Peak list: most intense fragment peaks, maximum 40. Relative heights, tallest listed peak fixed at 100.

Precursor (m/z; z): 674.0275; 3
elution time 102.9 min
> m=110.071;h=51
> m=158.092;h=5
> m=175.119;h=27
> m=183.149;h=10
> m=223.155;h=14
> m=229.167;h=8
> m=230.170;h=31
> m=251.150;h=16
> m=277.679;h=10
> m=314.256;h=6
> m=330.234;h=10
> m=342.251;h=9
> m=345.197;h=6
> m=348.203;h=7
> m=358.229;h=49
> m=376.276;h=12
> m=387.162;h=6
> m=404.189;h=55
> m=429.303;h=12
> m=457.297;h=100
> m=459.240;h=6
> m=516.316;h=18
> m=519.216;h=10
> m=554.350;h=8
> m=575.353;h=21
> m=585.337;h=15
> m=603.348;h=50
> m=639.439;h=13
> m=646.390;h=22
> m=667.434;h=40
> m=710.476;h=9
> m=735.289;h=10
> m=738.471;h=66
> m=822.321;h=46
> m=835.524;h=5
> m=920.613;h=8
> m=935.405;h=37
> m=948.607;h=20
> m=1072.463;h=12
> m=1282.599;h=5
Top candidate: [TMT6plex]-QVPIAPLHLSSEDGGDR
Posterior probability: 99%
Mods: a TMT 6/10/11-plex tag on the N-terminus | Monoisotopic mass: 2019.0588 Da | Precursor error: +0.9 ppm | Intensity explained: 78% | Backbone bonds with an ion: 13 of 16 | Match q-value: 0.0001 | Neutral mass: 2019.061 Da | Order not fixed by the main ion series: S11-E12, G14-D16
Explained peaks: imm. H at 110.07 | y1-NH3 at 158.09 | y1 at 175.12 | internal LH-CO at 223.16 | cleaved tag at 230.17 | internal LH at 251.15 | a1 at 330.23 | internal PLH at 348.20 | b1 at 358.23 | y4-NH3 at 387.16 | y4 at 404.19 | a2 at 429.30 | b2 at 457.30 | y5 at 519.22 | b3 at 554.35 | a4 at 639.44 | b4 at 667.43 | a5 at 710.48 | y7 at 735.29 | b5 at 738.47 | y8 at 822.32 | b6 at 835.52 | a7 at 920.61 | y9 at 935.41 | b7 at 948.61 | y10 at 1072.46 | y12 at 1282.60

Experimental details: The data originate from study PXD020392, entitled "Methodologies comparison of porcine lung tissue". Sample source (organism): Sus scrofa domesticus. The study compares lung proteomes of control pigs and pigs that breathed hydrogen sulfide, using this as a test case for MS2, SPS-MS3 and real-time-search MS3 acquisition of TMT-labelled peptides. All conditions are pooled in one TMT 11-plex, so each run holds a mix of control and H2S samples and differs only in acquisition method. Experimental condition: material: lung tissue; tmt mix: control and hydrogen sulfide inhalation lung samples; fraction: fraction 4. Digestion: trypsin. Mass spectrometer Orbitrap Fusion Lumos, fragmentation HCD.